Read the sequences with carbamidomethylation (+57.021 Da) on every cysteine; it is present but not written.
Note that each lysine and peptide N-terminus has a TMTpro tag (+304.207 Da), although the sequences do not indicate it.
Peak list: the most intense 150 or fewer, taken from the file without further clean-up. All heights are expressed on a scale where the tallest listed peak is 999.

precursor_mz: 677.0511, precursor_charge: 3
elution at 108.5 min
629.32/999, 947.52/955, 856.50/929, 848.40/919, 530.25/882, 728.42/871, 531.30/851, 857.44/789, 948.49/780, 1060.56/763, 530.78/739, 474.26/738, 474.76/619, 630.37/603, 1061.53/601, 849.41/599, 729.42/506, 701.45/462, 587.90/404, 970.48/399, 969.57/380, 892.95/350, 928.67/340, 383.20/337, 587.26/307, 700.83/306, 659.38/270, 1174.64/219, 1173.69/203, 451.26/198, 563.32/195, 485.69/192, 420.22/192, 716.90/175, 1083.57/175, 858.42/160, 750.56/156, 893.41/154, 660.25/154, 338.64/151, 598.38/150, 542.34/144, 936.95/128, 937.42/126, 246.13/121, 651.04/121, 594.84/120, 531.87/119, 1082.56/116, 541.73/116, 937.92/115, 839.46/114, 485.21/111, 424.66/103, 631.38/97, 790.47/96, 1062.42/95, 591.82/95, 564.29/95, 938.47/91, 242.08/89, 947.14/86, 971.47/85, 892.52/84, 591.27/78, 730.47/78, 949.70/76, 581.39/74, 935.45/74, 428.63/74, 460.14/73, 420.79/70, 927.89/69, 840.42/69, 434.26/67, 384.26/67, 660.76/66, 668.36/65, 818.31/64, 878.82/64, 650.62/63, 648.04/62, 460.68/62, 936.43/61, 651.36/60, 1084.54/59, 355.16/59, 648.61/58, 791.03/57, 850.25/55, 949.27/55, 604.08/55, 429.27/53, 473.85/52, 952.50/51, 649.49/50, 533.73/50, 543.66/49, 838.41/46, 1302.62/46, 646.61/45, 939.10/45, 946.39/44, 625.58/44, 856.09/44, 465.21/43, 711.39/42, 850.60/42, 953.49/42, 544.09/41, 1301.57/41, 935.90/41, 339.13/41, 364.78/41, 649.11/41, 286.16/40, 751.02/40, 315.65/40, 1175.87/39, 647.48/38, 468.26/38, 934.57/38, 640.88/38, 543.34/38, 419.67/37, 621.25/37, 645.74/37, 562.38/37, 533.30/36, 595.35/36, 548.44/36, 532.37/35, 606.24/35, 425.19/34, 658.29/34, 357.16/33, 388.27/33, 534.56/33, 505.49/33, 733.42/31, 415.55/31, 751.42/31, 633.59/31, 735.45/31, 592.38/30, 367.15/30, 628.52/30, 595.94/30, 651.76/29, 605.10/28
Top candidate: EELGDVLLQVVFHAR
Assignment confidence: very high
Next best: none found
Modifications: only the fixed ones | Elemental formula: C86[13C]7H150N22[15N]2O26 | Calculated monoisotopic mass: 2028.1329 Da | Matched intensity: 48% | Cleavages seen: 13 of 14
Peak assignments:
ion	m/z
y2	246.13
b3²⁺	338.64
y3	383.20
y3+i	384.26
b1	434.26
y8²⁺	485.69
y4	530.25
b7²⁺	530.78
y9²⁺	541.73
b2	563.32
b2+i	564.29
b8²⁺	587.26
y10²⁺	591.82
y5	629.32
b10²⁺	700.83
y6-NH3	711.39
y6	728.42
y6+i	729.42
b4	733.42
b11²⁺	750.56
y7-NH3	839.46
y7-NH3+i	840.42
b5	848.40
b5+i	849.41
y7	856.50
b13²⁺	892.95
b6	947.52
y8	969.57
b7	1060.56
b7+i	1061.53
y9	1082.56
b8	1173.69

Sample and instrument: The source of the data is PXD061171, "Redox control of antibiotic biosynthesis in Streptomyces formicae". The sample derives from Streptomyces formicae. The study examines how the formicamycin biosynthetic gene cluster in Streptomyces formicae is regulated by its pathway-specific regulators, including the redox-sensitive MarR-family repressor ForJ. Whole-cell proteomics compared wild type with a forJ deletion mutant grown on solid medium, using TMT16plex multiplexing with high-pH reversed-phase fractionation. Protein cleavage by trypsin. Mass spectrometer: Orbitrap Eclipse. Fragmentation method: CID. Low-resolution MS/MS; allow 0.5 m/z on fragment masses.